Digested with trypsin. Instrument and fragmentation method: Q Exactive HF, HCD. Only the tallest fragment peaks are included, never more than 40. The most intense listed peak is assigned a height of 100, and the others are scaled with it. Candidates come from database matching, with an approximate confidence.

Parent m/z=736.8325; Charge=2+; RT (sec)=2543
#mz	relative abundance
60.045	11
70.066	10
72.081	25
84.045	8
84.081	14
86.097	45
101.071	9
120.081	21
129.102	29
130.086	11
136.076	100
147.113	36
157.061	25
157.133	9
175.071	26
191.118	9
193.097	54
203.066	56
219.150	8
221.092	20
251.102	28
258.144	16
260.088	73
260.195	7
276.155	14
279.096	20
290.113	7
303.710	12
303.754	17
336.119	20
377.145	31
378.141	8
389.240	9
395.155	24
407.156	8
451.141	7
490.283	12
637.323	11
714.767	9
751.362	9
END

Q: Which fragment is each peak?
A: 147.113 (y1 +K), 276.155 (y2 +E), 389.240 (y3 +L), 490.283 (y4 +T), 637.323 (y5 +M[+15.9949]), 751.362 (y6 +N), 203.066 (b2 +SD), 260.088 (b3 +G), 129.102 (y1-H2O), 130.086 (y1-NH3), 258.144 (y2-H2O), 60.045 (a1), 175.071 (a2), 193.097 (int GY-CO), 221.092 (int GY), 251.102 (int YD-CO), 279.096 (int YD), 336.119 (int DGY), 407.156 (int GYDA), 84.045 (imm(E-H2O)), 84.081 (imm(K-NH3)), 86.097 (imm(L/I)), 136.076 (imm(Y))

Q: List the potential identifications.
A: SDGYDALNM[+15.9949]TLEK (99%)

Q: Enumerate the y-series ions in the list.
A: y1, y2, y3, y4, y5 and y6.